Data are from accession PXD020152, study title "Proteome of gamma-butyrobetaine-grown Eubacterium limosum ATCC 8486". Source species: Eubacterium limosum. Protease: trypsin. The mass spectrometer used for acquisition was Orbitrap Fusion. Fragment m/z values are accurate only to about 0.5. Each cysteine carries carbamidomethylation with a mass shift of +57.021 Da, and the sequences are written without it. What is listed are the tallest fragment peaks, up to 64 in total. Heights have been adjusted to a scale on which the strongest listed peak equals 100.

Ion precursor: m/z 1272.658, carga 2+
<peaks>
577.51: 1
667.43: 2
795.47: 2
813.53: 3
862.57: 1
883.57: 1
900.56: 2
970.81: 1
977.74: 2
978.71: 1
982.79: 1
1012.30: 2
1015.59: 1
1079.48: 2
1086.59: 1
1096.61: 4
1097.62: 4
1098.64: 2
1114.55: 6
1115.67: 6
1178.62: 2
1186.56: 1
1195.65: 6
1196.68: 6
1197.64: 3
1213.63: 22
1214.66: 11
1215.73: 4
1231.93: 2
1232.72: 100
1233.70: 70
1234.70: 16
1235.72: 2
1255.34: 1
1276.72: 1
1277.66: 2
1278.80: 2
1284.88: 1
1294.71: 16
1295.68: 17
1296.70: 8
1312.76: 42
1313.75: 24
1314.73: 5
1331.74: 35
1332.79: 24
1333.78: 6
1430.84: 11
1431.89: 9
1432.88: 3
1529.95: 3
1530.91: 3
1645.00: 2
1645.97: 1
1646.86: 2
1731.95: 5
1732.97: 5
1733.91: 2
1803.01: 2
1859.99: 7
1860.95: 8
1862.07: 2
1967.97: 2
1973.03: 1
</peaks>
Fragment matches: y8 862.57, y12 1232.72, y13 1331.74, y14 1430.84, y15 1529.95, y16 1645.00, y17 1731.95, y19 1859.99, b8 813.53, b9 900.56, b11 1114.55, b12 1213.63, b13 1312.76, b20 1967.97, b6-H2O 667.43, b8-H2O 795.47, b11-H2O 1096.61, b12-H2O 1195.65, b12-NH3 1196.68, b13-H2O 1294.71, b13-NH3 1295.68, b12-NH3 iso1 1197.64, y12 iso1 1233.70, b13-NH3 iso1 1296.70, y13 iso1 1332.79, y14 iso1 1431.89, y15 iso1 1530.91, y16 iso1 1645.97, y17 iso1 1732.97, y19 iso1 1860.95
Top hit: DQNITLGASDVVVPSADTALTTEVK
P(correct): 99%
Share of listed intensity explained: 78%
Backbone bonds with an ion: 9 of 24
Precursor neutral mass: 2543.301 Da